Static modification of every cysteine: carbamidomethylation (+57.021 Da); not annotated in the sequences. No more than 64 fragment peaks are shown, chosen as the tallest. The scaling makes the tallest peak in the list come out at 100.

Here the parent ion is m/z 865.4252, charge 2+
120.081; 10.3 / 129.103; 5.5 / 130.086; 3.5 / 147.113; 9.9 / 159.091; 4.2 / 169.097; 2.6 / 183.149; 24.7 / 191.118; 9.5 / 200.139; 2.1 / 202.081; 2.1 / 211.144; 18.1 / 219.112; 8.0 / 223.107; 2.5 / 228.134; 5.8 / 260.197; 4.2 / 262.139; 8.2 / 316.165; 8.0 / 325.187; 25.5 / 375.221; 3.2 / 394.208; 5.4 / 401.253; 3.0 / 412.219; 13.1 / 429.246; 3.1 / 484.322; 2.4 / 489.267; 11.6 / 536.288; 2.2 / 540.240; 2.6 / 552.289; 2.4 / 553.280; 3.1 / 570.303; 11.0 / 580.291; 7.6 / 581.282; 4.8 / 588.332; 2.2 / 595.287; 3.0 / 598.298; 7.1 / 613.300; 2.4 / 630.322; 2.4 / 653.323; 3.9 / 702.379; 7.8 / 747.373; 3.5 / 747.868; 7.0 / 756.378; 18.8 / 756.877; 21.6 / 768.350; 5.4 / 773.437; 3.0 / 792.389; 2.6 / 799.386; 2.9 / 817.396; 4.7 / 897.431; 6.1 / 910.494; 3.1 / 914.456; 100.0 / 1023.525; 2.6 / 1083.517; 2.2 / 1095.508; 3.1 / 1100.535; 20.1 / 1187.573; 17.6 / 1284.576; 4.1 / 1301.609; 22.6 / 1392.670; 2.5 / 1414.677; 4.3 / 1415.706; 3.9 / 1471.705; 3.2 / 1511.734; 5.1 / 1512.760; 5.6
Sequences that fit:
#1 FAPLNSWPDNVNLDK, 90%
PTMs: none
Bonds covered: 13 of 14
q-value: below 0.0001
Measured neutral mass: 1728.836 Da
Peak assignments: 914.456 = y8+ | 325.187 = PLN internal | 183.149 = PL-CO internal | 1301.609 = y11+ | 756.877 = y13++ M+1 | 1100.535 = y9+ | 756.378 = y13++ | 211.144 = PL internal | 1187.573 = y10+ | 412.219 = PLNS internal | 489.267 = y4+ | 120.081 = Imm-F | 147.113 = y1+ | 191.118 = a2+ | 262.139 = y2+ | 219.112 = b2+ | 316.165 = b3+ | 702.379 = y6+ | 598.298 = PLNSW internal | 747.868 = y13-NH3++ | 897.431 = y8-NH3+ | 228.134 = LN internal | 129.103 = y1-H2O+ | 1511.734 = y13+ | 817.396 = y7+ | 1414.677 = y12+ | 159.091 = Imm-W | 1284.576 = y11-NH3+ | 653.323 = PDNVNL internal | 747.373 = y13-H2O++ | 130.086 = y1-NH3+ | 375.221 = y3+ | 429.246 = b4+ | 401.253 = a4+ | 799.386 = b7-NH3+ | 540.240 = PDNVN internal | 169.097 = AP internal | 630.322 = b6+ | 613.300 = b6-NH3+ | 588.332 = y5+ | 1083.517 = y9-NH3+ | 200.139 = LN-CO internal | 202.081 = NS internal

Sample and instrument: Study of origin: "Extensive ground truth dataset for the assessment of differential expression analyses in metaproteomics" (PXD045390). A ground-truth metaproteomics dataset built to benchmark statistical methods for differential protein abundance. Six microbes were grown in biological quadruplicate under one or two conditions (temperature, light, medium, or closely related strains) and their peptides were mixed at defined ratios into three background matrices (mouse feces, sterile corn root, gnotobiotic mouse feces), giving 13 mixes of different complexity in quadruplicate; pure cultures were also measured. Proteolysis was carried out with trypsin. Fragment spectra were generated by HCD and measured on Orbitrap Exploris 480.